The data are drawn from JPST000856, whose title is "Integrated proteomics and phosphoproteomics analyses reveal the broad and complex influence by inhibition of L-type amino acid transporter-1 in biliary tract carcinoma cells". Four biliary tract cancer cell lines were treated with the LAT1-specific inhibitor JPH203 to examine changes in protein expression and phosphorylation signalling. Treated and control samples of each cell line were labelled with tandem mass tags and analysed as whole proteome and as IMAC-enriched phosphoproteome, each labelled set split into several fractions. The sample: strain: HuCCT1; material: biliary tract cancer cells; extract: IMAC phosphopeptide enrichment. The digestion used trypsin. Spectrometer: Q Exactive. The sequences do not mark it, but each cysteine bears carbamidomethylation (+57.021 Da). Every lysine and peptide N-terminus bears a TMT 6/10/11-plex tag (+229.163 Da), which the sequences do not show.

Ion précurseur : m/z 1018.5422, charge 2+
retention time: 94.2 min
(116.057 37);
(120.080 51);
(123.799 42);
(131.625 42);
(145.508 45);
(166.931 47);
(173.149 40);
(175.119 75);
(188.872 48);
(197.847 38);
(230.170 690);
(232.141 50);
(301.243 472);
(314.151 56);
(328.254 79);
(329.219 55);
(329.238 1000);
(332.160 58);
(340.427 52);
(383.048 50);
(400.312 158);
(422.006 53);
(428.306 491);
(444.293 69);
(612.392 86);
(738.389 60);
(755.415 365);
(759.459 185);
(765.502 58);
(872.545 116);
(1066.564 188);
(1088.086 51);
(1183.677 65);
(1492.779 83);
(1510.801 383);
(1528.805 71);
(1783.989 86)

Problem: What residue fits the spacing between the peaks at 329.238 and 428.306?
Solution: Delta = 99.068; match: valine (V) (residue mass 99.068).

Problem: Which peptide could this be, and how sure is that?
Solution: VVPSFLPVDQGGS[Phospho]LVGR - 0.99

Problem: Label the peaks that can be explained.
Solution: 120.08 [immonium F], 175.12 [y1], 230.17 [intact tag], 232.14 [y2], 301.24 [a1], 314.15 [int PSF-H2O], 329.24 [b1], 332.16 [int PSF], 400.31 [a2], 428.31 [b2], 444.29 [y4], 612.39 [b4], 755.42 [y8-H3PO4], 759.46 [b5], 872.55 [b6], 1066.56 [y11-H3PO4], 1510.80 [y15-H3PO4]

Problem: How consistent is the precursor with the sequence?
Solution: Theoretical m/z 1018.5426; mass error -0.4 ppm.

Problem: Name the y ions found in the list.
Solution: y1, y2 and y4.

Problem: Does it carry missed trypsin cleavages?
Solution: None were missed.

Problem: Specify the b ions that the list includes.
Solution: b1, b2, b4, b5 and b6.